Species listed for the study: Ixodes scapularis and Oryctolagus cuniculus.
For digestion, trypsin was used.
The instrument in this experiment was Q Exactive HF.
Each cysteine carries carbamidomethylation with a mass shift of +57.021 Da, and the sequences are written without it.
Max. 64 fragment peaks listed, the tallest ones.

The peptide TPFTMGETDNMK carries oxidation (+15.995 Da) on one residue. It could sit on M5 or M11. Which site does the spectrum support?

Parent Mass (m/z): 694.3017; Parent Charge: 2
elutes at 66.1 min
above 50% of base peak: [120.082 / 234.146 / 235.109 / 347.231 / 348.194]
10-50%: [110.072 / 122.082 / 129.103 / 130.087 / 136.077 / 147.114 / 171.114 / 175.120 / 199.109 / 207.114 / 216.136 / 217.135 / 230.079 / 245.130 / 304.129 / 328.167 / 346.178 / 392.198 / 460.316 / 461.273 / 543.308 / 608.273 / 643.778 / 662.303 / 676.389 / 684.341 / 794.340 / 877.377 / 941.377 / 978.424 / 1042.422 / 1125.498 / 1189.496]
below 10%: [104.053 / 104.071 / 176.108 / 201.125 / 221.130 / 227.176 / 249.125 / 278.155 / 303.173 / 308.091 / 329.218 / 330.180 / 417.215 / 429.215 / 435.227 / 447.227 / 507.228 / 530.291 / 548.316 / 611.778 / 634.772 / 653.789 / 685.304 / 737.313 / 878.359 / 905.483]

On the basis of y3 at 392.198, y5 at 608.273 and y7 at 794.340, the site that fits is M5, not M11. The site is M5, that is, TPFTM[+15.9949]GETDNMK.

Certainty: 99%
Peak assignments:
147.114  y1 +K
278.155  y2 +M
392.198  y3 +N
507.228  y4 +D
608.273  y5 +T
737.313  y6 +E
794.340  y7 +G
941.377  y8 +M[+15.9949]
1042.422  y9 +T
1189.496  y10 +F
643.778  y11++ +P
199.109  b2 +TP
346.178  b3 +F
447.227  b4 +T
129.103  y1-H2O
130.087  y1-NH3
877.377  y8-CH4SO
978.424  y9-CH4SO
1125.498  y10-CH4SO
611.778  y11-CH4SO++
634.772  y11-H2O++
328.167  b3-H2O
429.215  b4-H2O
171.114  a2
662.303  parent-CH4SO++
104.053  Imm-M
120.082  Imm-F